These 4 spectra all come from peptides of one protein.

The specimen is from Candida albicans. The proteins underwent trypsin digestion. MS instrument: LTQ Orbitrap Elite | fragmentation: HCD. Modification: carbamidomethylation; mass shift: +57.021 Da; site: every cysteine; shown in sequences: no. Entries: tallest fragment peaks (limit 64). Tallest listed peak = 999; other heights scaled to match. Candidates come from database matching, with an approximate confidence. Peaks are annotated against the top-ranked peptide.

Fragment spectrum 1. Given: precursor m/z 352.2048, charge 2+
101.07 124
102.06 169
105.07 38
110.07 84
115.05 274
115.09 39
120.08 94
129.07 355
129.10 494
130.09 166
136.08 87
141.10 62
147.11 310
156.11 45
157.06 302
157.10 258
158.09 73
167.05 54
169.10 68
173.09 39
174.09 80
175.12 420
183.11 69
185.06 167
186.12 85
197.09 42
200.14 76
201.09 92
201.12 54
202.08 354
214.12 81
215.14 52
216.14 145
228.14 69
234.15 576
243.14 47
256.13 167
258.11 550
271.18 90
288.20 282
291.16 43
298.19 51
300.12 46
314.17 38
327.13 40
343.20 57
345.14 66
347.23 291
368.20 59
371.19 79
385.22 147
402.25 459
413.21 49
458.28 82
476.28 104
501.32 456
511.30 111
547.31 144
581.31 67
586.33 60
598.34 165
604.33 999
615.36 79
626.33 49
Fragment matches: 147.11: y_1 +K, 234.15: y_2 +S, 347.23: y_3 +L, 476.28: y_4 +E, 547.31: y_5 +A, 604.33: y_6 +G, 157.10: b_2 +VG, 228.14: b_3 +A, 130.09: y_1-NH3, 216.14: y_2-H2O, 586.33: y_6-H2O, 129.10: a_2, 200.14: a_3, 343.20: p-H2O++, 258.11: int(GAE), 314.17: int(AEL), 371.19: int(GAEL), 102.06: E immonium
Putative peptide: VGAELSK
Estimated confidence: 99%

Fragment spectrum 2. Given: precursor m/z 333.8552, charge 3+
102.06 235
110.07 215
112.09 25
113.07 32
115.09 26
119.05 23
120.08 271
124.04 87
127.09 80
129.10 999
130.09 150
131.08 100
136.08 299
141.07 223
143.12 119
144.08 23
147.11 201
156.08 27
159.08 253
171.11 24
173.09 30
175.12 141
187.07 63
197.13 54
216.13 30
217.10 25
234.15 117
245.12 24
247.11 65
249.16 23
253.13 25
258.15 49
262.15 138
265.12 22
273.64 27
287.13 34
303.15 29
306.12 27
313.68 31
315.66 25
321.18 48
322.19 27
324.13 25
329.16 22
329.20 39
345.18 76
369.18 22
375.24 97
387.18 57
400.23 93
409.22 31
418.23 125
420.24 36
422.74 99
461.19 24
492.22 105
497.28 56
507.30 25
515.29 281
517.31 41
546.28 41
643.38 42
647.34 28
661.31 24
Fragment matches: 147.11: y_1 +K, 234.15: y_2 +S, 321.18: y_3 +S, 418.23: y_4 +P, 515.29: y_5 +P, 258.15: y_5++, 643.38: y_6 +K, 322.19: y_6++, 187.07: b_2 +GE, 129.10: y_1-H2O, 130.09: y_1-NH3, 216.13: y_2-H2O, 497.28: y_5-H2O, 313.68: y_6-NH3++, 159.08: a_2, 369.18: int(PPSS), 102.06: E immonium
Putative peptide: GEGLKPPSSK
Estimated confidence: 99%

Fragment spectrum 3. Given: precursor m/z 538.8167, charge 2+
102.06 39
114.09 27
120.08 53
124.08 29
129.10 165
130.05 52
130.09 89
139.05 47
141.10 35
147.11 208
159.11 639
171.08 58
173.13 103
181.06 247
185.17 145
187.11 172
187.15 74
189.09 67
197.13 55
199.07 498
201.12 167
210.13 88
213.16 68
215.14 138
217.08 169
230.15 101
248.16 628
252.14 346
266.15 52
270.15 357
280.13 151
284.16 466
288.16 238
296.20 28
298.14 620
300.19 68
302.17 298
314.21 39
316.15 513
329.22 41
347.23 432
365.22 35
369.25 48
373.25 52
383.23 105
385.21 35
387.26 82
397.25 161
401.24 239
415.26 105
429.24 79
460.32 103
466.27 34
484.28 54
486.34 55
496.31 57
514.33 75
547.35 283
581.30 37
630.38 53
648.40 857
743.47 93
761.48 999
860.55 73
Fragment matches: 147.11: y_1 +K, 248.16: y_2 +T, 347.23: y_3 +V, 460.32: y_4 +I, 547.35: y_5 +S, 648.40: y_6 +T, 761.48: y_7 +I, 860.55: y_8 +V, 130.05: b_1 +[Acetyl]-S, 217.08: b_2 +S, 316.15: b_3 +V, 429.24: b_4 +I, 129.10: y_1-H2O, 130.09: y_1-NH3, 230.15: y_2-H2O, 329.22: y_3-H2O, 630.38: y_6-H2O, 743.47: y_7-H2O, 199.07: b_2-H2O, 298.14: b_3-H2O, 102.06: a_1, 189.09: a_2, 288.16: a_3, 401.24: a_4, 159.11: int(SV-CO), 173.13: int(SI-CO), 185.17: int(VI-CO), 187.11: int(SV), 187.15: int(IT-CO), 197.13: int(IT-H2O), 201.12: int(SI), 213.16: int(VI), 215.14: int(IT), 284.16: int(ITS-H2O), 296.20: int(VIT-H2O), 300.19: int(SVI), 302.17: int(ITS), 314.21: int(VIT), 415.26: int(ITSI)
Putative peptide: [Acetyl]-SSVITSIVTK
Estimated confidence: 99%

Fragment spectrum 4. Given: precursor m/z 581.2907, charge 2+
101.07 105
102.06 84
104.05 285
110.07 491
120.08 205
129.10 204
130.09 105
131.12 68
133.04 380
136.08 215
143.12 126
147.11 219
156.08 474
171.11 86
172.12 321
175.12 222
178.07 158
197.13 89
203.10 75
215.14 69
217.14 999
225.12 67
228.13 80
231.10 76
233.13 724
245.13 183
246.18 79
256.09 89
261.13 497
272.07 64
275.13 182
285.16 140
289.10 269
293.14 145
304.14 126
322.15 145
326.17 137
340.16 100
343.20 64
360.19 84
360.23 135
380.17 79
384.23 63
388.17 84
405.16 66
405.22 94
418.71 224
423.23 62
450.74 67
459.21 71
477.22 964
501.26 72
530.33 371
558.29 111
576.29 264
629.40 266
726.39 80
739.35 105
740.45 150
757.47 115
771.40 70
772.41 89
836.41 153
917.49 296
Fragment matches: 156.08: y_1 +H, 293.14: y_2 +H, 380.17: y_3 +S, 477.22: y_4 +P, 576.29: y_5 +V, 739.35: y_6 +Y, 836.41: y_7 +P, 418.71: y_7++, 225.12: b_2 +[Gln->pyro-Glu]-QL, 326.17: b_3 +T, 423.23: b_4 +P, 275.13: y_2-H2O, 459.21: y_4-H2O, 405.22: b_4-H2O, 197.13: a_2, 304.14: int(PSH-H2O), 322.15: int(PSH), 101.07: Q immonium, 110.07: H immonium, 136.08: Y immonium
Putative peptide: [Gln->pyro-Glu]-QLTPYVPSHH
Estimated confidence: 99%
Likely co-fragmented peptide: MLCQVGLNVK, 2+, precursor 581.31. Ions: 147.11: y_1, 245.13: b_2, 246.18: y_2, 405.16: b_3, 530.33: y_5, 629.40: y_6, 757.47: y_7, 917.49: y_8

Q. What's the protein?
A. F1F0 ATP synthase subunit g (ATP20, Q59M30).

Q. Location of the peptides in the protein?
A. SSVITSIVTK (2-11), VGAELSK (25-31), GEGLKPPSSK (36-45), QLTPYVPSHH (105-114).

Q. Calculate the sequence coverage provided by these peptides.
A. They account for 37 of the protein's 114 residues (32%).